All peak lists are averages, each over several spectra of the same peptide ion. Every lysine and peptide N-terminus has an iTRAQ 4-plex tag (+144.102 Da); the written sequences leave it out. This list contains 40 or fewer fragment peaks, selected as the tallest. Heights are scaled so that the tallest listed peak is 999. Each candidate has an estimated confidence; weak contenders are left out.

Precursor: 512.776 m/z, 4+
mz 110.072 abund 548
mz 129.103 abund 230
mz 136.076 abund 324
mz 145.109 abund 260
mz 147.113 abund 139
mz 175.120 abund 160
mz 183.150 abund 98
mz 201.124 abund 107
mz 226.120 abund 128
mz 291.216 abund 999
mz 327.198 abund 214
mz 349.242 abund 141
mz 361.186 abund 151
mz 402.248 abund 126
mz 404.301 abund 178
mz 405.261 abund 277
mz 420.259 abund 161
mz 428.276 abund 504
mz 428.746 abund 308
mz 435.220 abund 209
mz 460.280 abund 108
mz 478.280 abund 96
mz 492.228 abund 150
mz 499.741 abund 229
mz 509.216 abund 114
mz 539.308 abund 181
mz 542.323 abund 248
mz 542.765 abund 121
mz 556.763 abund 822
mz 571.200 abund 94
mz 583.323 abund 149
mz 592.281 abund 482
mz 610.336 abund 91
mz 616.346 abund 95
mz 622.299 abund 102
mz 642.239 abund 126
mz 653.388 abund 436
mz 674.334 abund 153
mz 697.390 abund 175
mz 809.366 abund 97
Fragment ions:
291.216 y1
428.276 y2
653.388 y4
327.198 y4++
405.261 b2
542.323 b3
435.220 b6++
499.741 b7++
556.763 b8++
592.281 b9++
539.308 y3-NH3
460.280 y7-NH3++
226.120 int PQ
571.200 int PDDEN
642.239 int PDDENA
110.072 imm(H)
145.109 tag ion
Likeliest peptide: FLHPDDENAVIPQHK
Reliability: very strong, 99%
Next best: none found
PTMs: only the fixed ones | Calculated mass: 2047.0731 Da | Intensity explained: 63% | Backbone bonds with an ion: 9 of 14

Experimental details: Organism(s): Plasmodium falciparum. Fragmentation used: HCD.